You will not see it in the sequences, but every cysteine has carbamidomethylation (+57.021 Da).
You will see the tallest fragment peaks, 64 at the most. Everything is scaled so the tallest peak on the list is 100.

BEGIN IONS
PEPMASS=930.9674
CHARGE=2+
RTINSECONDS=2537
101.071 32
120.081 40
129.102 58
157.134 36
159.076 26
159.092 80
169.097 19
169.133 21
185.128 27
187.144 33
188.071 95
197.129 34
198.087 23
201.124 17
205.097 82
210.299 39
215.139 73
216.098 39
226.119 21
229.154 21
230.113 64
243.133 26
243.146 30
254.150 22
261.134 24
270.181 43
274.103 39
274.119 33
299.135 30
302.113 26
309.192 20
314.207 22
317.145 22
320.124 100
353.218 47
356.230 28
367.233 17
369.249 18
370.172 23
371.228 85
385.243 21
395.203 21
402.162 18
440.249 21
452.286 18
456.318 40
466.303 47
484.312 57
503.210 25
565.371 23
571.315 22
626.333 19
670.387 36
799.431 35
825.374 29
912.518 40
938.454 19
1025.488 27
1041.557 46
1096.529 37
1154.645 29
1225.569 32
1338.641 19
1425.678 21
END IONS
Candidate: NKLSQVEIEITQSADW (confidence 99%)
Modifications: none
Elemental formula: C81H129N21O29
Calculated mass: 1859.9265 Da
Share of listed intensity explained: 32%
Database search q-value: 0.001
Measured neutral mass: 1859.920 Da
Stretches of unproven order: N1-K2, S4-Q5, T11-A14
Assignments: 320.124 -> y(2) | 205.097 -> y(1) | 159.092 -> imm. W | 1041.557 -> b(9) | 912.518 -> b(8) | 274.103 -> internal-SAD | 670.387 -> b(6) | 799.431 -> b(7) | 101.071 -> imm. Q | 243.146 -> b(2) | 299.135 -> internal-TQS-H2O | 1154.645 -> b(10) | 356.230 -> b(3) | 302.113 -> y(2)-H2O | 571.315 -> b(5) | 317.145 -> internal-TQS | 226.119 -> b(2)-NH3 | 402.162 -> internal-QSAD

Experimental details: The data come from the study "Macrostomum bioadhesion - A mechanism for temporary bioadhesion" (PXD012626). The specimen is from Macrostomum lignano. The sample: strain: DV1; material: adhesive footprints. Proteins were cut into peptides with chymotrypsin. Instrument: Q Exactive (fragmentation by HCD).